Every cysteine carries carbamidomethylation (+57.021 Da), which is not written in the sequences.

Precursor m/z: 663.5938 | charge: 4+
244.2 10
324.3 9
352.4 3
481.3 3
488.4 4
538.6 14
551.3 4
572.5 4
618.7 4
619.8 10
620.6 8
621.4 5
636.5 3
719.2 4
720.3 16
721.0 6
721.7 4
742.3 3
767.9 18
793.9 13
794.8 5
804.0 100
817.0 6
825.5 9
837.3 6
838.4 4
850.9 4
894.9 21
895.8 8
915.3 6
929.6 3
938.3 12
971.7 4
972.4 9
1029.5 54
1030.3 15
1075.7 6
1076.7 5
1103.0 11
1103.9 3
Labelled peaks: none made
Leading candidate: no peptide assigned
Neutral mass: 2650.346 Da

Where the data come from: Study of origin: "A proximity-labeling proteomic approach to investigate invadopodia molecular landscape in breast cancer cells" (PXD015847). Source organism: Homo sapiens. Recorded for this sample: strain: MDA-MB-231; material: cells; extract: avidin pulldown of biotinylated proteins. enzyme=trypsin. Instrument | LTQ Orbitrap Velos. Expect fragment mass errors of up to 0.5 m/z.